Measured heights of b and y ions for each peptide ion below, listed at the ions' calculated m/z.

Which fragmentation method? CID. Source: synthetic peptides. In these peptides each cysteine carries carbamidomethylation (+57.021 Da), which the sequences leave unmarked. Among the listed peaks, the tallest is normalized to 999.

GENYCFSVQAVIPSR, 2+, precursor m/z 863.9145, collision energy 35
359.204 909 y3
464.178 30 b4
472.288 689 y4
571.356 110 y5
624.208 20 b5
632.329 20 y11^2+
642.393 130 y6
713.861 20 y12^2+
770.452 170 y7
771.277 120 b6
835.404 50 y14^2+
869.520 30 y8
956.552 140 y9
957.377 90 b8
1085.436 70 b9
1103.621 110 y10
1156.473 100 b10
1255.541 559 b11
1263.651 90 y11
1368.625 999 b12
1465.678 20 b13

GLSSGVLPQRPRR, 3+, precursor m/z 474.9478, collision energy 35
171.113 60 b2
175.119 40 y1
258.145 30 b3
345.177 20 b4
356.720 10 y5^2+
402.198 20 b5
405.246 90 y6^2+
428.273 30 y3
461.788 130 y7^2+
501.267 10 b6
511.323 50 y8^2+
539.833 190 y9^2+
583.349 360 y10^2+
584.374 50 y4
614.351 20 b7
624.862 30 b12^2+
626.865 999 y11^2+
711.404 10 b8

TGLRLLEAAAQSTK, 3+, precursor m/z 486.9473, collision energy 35
159.076 20 b2
248.160 30 y2
267.648 40 y5^2+
271.176 10 b5^2+
272.160 10 b3
303.166 120 y6^2+
327.719 140 b6^2+
335.193 120 y3
338.685 170 y7^2+
392.240 310 b7^2+
403.206 50 y8^2+
428.262 689 b4
459.748 70 y9^2+
463.251 999 y4
498.795 90 b10^2+
516.290 20 y10^2+
534.288 769 y5
541.346 40 b5
562.825 90 b11^2+
594.341 90 y11^2+
605.325 490 y6
606.341 180 b12^2+
650.883 140 y12^2+
654.430 160 b6
656.865 20 b13^2+
676.362 380 y7
679.394 100 y13^2+
783.472 210 b7
805.405 160 y8
854.509 110 b8
925.547 40 b9

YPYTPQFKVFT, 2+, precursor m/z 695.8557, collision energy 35
261.123 140 b2
267.134 193 y2
366.202 21 y3
424.187 172 b3
433.742 161 y7^2+
484.266 21 y8^2+
494.297 107 y4
513.258 32 b8^2+
525.234 526 b4
562.792 311 b9^2+
565.798 54 y9^2+
614.324 408 y10^2+
622.287 881 b5
636.327 569 b10^2+
641.366 107 y5
750.346 140 b6
769.424 11 y6
866.477 999 y7
897.414 226 b7
967.525 290 y8
1025.509 247 b8
1124.578 408 b9
1130.588 183 y9
1227.641 11 y10
1271.646 54 b10

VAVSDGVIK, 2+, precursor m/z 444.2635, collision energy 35
147.113 30 y1
171.113 330 b2
260.197 30 y2
270.181 90 b3
357.213 30 b4
359.265 180 y3
394.729 10 y8^2+
416.287 100 y4
472.240 10 b5
531.314 60 y5
618.346 370 y6
628.330 30 b7
717.414 999 y7
741.414 80 b8
788.451 110 y8

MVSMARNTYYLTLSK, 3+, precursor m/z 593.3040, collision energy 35
231.116 70 b2
362.716 10 y6^2+
446.212 20 b8^2+
448.277 20 y4
527.744 60 b9^2+
561.361 30 y5
629.843 10 y10^2+
665.818 50 b11^2+
724.424 110 y6
730.882 40 y12^2+
774.398 999 y13^2+
816.400 20 b14^2+
823.932 120 y14^2+
887.487 20 y7

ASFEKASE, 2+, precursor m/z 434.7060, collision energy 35
148.060 100 y1
159.076 250 b2
217.616 20 y4^2+
235.092 130 y2
306.145 50 b3
355.671 999 y6^2+
361.179 10 b7^2+
399.187 140 y7^2+
563.282 380 b5
634.320 90 b6
710.336 979 y6
721.352 200 b7
797.368 70 y7

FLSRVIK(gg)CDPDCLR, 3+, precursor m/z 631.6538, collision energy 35
261.160 90 b2
288.203 10 y2
330.660 190 y5^2+
348.192 50 b3
358.726 10 b6^2+
388.174 30 y6^2+
448.234 120 y3
468.189 50 y7^2+
479.795 180 b7^2+
504.293 40 b4
559.811 330 b8^2+
563.261 70 y4
589.258 310 y8^2+
603.361 170 b5
617.324 609 b9^2+
645.800 40 y9^2+
660.313 999 y5
665.850 40 b10^2+
695.334 10 y10^2+
716.445 440 b6
723.364 50 b11^2+
773.385 30 y11^2+
775.340 170 y6
803.379 30 b12^2+
816.901 370 y12^2+
859.921 50 b13^2+
873.443 30 y13^2+
935.371 180 y7
958.583 100 b7
1177.509 10 y8
1233.641 40 b9

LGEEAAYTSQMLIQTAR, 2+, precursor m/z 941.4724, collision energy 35
300.155 10 b3
347.204 140 y3
429.198 50 b4
475.262 539 y4
500.235 50 b5
571.272 160 b6
588.346 559 y5
701.430 350 y6
734.336 240 b7
791.898 20 y14^2+
832.471 370 y7
835.383 150 b8
856.420 10 y15^2+
922.415 80 b9
960.530 260 y8
1047.562 649 y9
1050.474 170 b10
1148.609 999 y10
1181.514 220 b11
1294.598 450 b12
1311.673 889 y11
1382.710 360 y12
1407.682 589 b13
1453.747 150 y13
1535.741 240 b14
1582.789 10 y14
1636.789 100 b15
1707.826 60 b16

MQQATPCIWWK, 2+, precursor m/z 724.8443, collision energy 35
260.106 120 b2
333.192 60 y2
388.165 100 b3
445.223 20 y6^2+
459.202 130 b4
519.271 180 y3
560.250 310 b5
595.295 80 y9^2+
632.355 20 y4
659.324 50 y10^2+
792.386 20 y5
889.439 999 y6
930.417 120 b8
990.487 360 y7
1061.524 300 y8
1116.496 90 b9
1189.582 440 y9
1302.576 70 b10